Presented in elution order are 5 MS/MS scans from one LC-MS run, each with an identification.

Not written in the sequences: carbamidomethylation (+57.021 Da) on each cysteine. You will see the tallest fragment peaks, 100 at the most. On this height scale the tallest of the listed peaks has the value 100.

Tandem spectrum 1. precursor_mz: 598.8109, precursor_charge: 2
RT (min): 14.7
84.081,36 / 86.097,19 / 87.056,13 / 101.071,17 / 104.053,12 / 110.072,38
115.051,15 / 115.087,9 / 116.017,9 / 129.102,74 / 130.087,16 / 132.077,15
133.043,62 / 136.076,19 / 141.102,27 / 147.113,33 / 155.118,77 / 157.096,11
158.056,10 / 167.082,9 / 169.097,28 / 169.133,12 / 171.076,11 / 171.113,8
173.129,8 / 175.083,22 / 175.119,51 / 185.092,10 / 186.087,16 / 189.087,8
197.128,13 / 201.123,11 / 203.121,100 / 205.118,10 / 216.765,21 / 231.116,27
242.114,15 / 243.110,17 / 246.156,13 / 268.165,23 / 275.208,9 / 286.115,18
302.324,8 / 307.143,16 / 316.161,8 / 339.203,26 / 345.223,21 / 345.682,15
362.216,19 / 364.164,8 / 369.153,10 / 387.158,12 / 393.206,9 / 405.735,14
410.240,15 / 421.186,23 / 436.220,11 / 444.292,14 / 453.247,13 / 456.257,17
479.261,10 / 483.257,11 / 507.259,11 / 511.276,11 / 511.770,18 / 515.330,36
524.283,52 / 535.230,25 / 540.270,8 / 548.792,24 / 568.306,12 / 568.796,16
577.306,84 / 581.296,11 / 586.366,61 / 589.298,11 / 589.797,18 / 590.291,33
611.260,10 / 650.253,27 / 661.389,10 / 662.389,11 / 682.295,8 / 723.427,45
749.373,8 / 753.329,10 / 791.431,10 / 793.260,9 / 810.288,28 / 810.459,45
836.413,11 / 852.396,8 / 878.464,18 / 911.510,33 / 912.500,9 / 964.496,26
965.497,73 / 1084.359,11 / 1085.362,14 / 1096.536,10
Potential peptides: {"[+43.0058]-GGQTSHAAVVAR": "85%"}
Modifications: carbamylation on the N-terminus; Matched intensity: 29%
Peaks accounted for:
101.071 → imm. Q
110.072 → imm. H
158.056 → b2
175.119 → y1
246.156 → y2
286.115 → b3
345.223 → y3
362.216 → y7 2+
369.153 → b4-H2O
387.158 → b4
405.735 → y8 2+
444.292 → y4
456.257 → y9 2+
511.276 → y10-H2O 2+
511.770 → y10-NH3 2+
515.330 → y5
548.792 → y11 2+
586.366 → y6
589.797 → p-H2O 2+
590.291 → p-NH3 2+
611.260 → b6
682.295 → b7
723.427 → y7
753.329 → b8
810.459 → y8
852.396 → b9
911.510 → y9

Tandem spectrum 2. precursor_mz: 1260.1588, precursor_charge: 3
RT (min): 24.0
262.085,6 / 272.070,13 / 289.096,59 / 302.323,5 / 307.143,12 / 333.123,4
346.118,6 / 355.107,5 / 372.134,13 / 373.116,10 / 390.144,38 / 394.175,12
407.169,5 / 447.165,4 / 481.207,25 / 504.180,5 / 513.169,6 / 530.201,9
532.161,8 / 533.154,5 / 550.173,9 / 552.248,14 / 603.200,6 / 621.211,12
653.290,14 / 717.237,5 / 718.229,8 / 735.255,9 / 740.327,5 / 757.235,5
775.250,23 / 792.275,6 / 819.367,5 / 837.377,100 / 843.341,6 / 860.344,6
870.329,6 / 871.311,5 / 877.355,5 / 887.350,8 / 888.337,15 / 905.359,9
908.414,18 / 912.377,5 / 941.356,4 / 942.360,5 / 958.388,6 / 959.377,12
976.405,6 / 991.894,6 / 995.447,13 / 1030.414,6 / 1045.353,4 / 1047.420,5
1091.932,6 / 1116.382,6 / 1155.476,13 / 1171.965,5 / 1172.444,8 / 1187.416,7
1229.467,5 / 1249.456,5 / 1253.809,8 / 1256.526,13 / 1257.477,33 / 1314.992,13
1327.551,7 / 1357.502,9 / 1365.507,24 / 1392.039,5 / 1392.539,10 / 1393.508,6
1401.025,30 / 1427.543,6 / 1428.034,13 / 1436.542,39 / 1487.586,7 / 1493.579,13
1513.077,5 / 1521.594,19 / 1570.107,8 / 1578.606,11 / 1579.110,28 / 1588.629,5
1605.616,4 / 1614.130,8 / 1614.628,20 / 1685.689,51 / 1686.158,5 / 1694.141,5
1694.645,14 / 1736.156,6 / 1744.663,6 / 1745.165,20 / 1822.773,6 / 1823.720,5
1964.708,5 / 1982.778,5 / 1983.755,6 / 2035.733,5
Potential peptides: {"CQTCANGLAATDGNCAECHPTCATCSAPSTASSCK isolated at M+2": "99%"}
Modifications: only the fixed ones; Matched intensity: 85%
Peaks accounted for:
262.085 → int. TC
272.070 → b2-NH3
289.096 → b2
307.143 → y2
333.123 → int. TCA
346.118 → int. CAN
372.134 → b3-H2O
373.116 → b3-NH3
390.144 → b3
394.175 → y3
447.165 → int. TCAN
481.207 → y4
532.161 → b4-H2O
533.154 → b4-NH3
550.173 → b4
552.248 → y5
603.200 → b5-H2O
621.211 → b5
653.290 → y6
717.237 → b6-H2O
718.229 → b6-NH3
735.255 → b6
740.327 → y7
775.250 → b7-NH3
792.275 → b7
819.367 → y8-H2O
837.377 → y8
843.341 → y16 2+
887.350 → b8-H2O
888.337 → b8-NH3
905.359 → b8
908.414 → y9
958.388 → b9-H2O
959.377 → b9-NH3
976.405 → b9
991.894 → y18 2+
995.447 → y10
1030.414 → b10-NH3
1047.420 → b10
1091.932 → y20 2+
1155.476 → y11
1253.809 → p-NH3 3+
1256.526 → y12
1257.477 → y23 2+
1314.992 → y24 2+
1327.551 → y13
1365.507 → y25 2+
1392.039 → y26-H2O 2+
1392.539 → y26-NH3 2+
1401.025 → y26 2+
1427.543 → y27-H2O 2+
1428.034 → y27-NH3 2+
1436.542 → y27 2+
1487.586 → y14
1513.077 → y29-NH3 2+
1521.594 → y29 2+
1570.107 → y30-NH3 2+
1578.606 → y30 2+
1579.110 → y30 2+ isotope
1588.629 → y15
1605.616 → y31-NH3 2+
1614.130 → y31 2+
1614.628 → y31 2+ isotope
1685.689 → y16
1694.141 → y32 2+
1694.645 → y32 2+ isotope
1736.156 → y33-NH3 2+
1744.663 → y33 2+
1745.165 → y33 2+ isotope
1982.778 → y18

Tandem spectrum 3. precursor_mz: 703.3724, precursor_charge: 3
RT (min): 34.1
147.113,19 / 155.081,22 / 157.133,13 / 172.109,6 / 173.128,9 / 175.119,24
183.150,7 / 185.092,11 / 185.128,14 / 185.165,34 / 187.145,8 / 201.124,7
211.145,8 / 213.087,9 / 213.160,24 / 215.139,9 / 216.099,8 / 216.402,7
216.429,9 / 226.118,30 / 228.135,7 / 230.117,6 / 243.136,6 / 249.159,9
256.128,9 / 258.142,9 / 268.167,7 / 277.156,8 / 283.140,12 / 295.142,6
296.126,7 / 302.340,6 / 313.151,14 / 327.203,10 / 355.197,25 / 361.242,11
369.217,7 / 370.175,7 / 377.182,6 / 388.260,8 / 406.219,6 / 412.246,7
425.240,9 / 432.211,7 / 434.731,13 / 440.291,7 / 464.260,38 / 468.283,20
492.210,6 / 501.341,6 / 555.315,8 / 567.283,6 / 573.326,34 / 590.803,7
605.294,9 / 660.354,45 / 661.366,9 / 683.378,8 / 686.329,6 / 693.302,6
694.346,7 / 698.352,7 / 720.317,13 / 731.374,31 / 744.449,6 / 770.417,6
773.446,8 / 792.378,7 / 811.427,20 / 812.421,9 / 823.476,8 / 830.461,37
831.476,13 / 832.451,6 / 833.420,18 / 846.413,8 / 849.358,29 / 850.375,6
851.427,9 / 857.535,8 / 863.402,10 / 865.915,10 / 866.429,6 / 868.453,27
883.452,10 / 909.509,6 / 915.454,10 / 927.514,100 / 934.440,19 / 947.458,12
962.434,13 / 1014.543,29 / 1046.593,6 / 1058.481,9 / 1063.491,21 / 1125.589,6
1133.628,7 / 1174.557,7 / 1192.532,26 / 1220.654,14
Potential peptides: {"IPSAVSQQGPQSPGISPDTLK isolated at M+1": "99%"}
Modifications: none; Matched intensity: 40%
Peaks accounted for:
147.113 → y1
183.150 → a2
211.145 → b2
256.128 → int. PSA
268.167 → int. PGI
283.140 → int. QGP
295.142 → int. PQS-H2O
313.151 → int. PQS
355.197 → int. PSAV
361.242 → y3
369.217 → b4
370.175 → int. GPQS
464.260 → y9 2+
468.283 → b5
555.315 → b6
573.326 → y5
660.354 → y6
683.378 → b7
773.446 → y7
811.427 → b8
830.461 → y8
851.427 → b9-NH3
868.453 → b9
909.509 → y9-H2O
927.514 → y9
1014.543 → y10
1125.589 → y11-NH3

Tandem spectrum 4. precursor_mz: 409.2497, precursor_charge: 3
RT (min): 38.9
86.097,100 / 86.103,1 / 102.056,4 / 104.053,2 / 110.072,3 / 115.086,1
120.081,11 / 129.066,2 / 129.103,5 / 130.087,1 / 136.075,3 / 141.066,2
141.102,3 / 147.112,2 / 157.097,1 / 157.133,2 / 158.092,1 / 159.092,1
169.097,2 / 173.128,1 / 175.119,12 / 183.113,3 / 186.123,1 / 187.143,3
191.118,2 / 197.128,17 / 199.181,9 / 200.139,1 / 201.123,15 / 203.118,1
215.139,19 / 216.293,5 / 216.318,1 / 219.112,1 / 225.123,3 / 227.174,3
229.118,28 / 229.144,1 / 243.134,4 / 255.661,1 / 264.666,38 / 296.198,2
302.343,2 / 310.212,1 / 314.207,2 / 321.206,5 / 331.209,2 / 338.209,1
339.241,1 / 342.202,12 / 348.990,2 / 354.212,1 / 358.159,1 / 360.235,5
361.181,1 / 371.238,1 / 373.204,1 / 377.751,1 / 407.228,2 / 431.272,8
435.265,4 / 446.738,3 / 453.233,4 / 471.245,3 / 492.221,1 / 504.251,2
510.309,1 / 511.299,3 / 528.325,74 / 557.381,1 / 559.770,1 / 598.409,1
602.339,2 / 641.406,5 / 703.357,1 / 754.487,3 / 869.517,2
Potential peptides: {"ELLDLIPAGKR isolated at M+1": "99%"}
Modifications: none; Matched intensity: 78%
Peaks accounted for:
86.097 → imm. L/I
102.056 → a1
129.066 → int. AG
141.102 → int. PA-CO
158.092 → y1-NH3
169.097 → int. PA
175.119 → y1
186.123 → int. GK
199.181 → int. LL-CO
201.123 → int. LD-CO
215.139 → a2
225.123 → b2-H2O
227.174 → int. LL
229.118 → int. LD
243.134 → b2
264.666 → y5 2+
321.206 → y6 2+
338.209 → b3-H2O
342.202 → int. LLD
354.212 → int. PAGK
360.235 → y3
377.751 → y7 2+
431.272 → y4
435.265 → y8 2+
453.233 → b4-H2O
471.245 → b4
511.299 → y5-NH3
528.325 → y5
641.406 → y6
754.487 → y7
869.517 → y8

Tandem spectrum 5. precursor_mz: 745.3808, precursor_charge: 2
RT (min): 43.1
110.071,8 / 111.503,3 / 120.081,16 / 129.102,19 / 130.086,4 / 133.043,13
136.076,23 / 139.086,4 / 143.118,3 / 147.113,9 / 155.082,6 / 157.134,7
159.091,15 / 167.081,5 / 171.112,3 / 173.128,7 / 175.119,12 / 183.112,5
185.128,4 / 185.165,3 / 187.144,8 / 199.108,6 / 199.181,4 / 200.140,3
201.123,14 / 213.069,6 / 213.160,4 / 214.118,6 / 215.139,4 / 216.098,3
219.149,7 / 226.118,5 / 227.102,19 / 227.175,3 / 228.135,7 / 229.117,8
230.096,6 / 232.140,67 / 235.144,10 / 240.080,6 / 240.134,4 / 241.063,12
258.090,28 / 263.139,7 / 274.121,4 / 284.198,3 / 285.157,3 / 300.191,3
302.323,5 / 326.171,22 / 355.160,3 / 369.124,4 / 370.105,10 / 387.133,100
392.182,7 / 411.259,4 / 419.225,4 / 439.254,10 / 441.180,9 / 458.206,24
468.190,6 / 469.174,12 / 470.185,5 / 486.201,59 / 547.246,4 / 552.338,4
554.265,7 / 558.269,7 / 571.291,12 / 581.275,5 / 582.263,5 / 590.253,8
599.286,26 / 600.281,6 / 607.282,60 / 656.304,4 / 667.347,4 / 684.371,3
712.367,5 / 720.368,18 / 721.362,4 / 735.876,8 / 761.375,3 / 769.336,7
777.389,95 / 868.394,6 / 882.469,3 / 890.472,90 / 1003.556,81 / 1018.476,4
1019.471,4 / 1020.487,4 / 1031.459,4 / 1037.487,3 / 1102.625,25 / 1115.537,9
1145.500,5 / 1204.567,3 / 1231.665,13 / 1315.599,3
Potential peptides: {"CPEVILGLPYDGR isolated at M+1": "99%"}
Modifications: only the fixed ones; Matched intensity: 72%
Peaks accounted for:
133.043 → a1
136.076 → imm. Y
143.118 → int. LG-CO
171.112 → int. LG
175.119 → y1
185.165 → int. VI-CO
199.108 → int. PE-CO
199.181 → int. IL-CO
201.123 → int. EV-CO
213.160 → int. VI
227.102 → int. PE
227.175 → int. IL
229.117 → int. EV
230.096 → a2
232.140 → y2
240.080 → b2-H2O
258.090 → b2
284.198 → int. ILG
326.171 → int. PEV
369.124 → b3-H2O
387.133 → b3
439.254 → int. PEVI
458.206 → a4
468.190 → b4-H2O
486.201 → b4
552.338 → int. PEVIL
571.291 → a5
581.275 → b5-H2O
590.253 → y5-NH3
599.286 → b5
607.282 → y5
684.371 → a6
712.367 → b6
720.368 → y6
735.876 → p-H2O 2+
777.389 → y7
882.469 → b8
890.472 → y8
1003.556 → y9
1102.625 → y10
1231.665 → y11

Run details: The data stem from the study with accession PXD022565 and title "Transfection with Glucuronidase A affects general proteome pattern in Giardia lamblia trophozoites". The sample was sourced from Giardia duodenalis assemblage B. Experimental condition: strain: WBC6; material: trophozoites; genotype: wild type (untransfected); medium: modified TYI-S-33. enzyme=trypsin. Tandem mass spectra were obtained on Q Exactive HF by means of HCD fragmentation.